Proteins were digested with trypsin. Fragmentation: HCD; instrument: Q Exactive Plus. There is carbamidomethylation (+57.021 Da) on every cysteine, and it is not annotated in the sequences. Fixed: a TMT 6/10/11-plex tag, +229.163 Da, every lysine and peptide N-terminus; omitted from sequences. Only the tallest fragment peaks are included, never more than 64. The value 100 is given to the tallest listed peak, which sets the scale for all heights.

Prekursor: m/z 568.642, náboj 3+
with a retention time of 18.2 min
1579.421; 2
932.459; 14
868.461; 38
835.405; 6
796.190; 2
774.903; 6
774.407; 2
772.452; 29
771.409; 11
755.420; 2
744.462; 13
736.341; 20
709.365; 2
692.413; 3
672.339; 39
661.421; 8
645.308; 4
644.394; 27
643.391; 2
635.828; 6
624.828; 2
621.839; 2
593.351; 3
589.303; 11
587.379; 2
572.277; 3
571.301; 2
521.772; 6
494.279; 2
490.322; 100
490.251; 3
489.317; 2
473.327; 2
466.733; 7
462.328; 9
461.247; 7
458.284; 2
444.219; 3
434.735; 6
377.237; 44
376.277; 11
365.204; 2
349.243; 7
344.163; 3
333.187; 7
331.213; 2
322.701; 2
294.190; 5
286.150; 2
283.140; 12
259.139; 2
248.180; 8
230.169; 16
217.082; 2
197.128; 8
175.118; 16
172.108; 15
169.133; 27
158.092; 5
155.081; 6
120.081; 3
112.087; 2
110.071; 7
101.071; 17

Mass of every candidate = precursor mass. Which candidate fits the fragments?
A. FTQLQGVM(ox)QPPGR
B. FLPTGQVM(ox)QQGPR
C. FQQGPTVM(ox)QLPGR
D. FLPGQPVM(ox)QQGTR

It's D: FLPGQPVM(ox)QQGTR. The counts of b and y ions that match are 2 for A, 4 for B, 2 for C and 13 for D.

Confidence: near certain, 99%
Fragment assignments: 101.071 immonium Q | 112.087 immonium R-NH3 | 120.081 immonium F | 155.081 PG internal | 158.092 y1-NH3 | 169.133 PV-CO internal | 175.118 y1 | 197.128 PV internal | 230.169 intact tag | 259.139 y2-NH3 | 283.140 PGQ internal | 286.150 y5-H2O++ | 333.187 y3 | 344.163 PVM(ox) internal | 349.243 a1 | 377.237 b1 | 434.735 y8-CH4SO++ | 444.219 y4-NH3 | 461.247 y4 | 462.328 a2 | 466.733 y8++ | 490.322 b2 | 572.277 y5-NH3 | 587.379 b3 | 589.303 y5 | 644.394 b4 | 672.339 y6-CH4SO | 736.341 y6 | 744.462 a5 | 755.420 b5-NH3 | 771.409 y7-CH4SO | 772.452 b5 | 835.405 y7 | 868.461 y8-CH4SO | 932.459 y8